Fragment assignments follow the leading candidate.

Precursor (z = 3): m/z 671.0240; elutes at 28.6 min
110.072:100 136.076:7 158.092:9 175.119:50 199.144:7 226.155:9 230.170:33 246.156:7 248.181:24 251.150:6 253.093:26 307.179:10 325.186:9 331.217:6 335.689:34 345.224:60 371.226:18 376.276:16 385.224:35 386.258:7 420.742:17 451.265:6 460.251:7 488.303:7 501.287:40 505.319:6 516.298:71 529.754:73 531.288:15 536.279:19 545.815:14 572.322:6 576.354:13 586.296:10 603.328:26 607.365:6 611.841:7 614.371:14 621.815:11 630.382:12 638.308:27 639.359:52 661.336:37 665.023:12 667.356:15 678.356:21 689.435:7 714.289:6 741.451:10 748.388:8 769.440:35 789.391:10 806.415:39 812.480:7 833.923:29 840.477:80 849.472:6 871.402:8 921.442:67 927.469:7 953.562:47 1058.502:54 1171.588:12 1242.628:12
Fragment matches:
110.072	H immonium
158.092	y1-NH3
175.119	y1
230.170	tag ion
246.156	y2
251.150	internal IH
253.093	internal HD
325.186	internal PGVA
331.217	b1
345.224	y3
460.251	y4
488.303	a3
516.298	b3
529.754	y9^2
531.288	y5
545.815	b9^2
586.296	y10^2
603.328	b10^2
621.815	y11^2
661.336	y6-NH3
665.023	parent-H2O^3
667.356	b11^2
678.356	y6
748.388	y14^2
769.440	b6
789.391	y7-NH3
806.415	y7
812.480	a7
833.923	b14^2
840.477	b7
921.442	y8
953.562	b8
1058.502	y9
1171.588	y10
1242.628	y11
Best candidate: [+229.1629]-TGQPGVAIHDQFADVAR
Confidence: 0.99
Theoretical neutral mass: 2010.0486 Da | Precursor mass error: +0.8 ppm | Backbone bonds with an ion: 13 of 16 | Precursor neutral mass: 2010.050 Da

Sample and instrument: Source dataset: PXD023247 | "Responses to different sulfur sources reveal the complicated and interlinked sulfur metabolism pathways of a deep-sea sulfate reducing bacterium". The sample material stems from Oceanidesulfovibrio marinus. Digestion: trypsin. Note that the data were acquired on Q Exactive Plus with HCD fragmentation.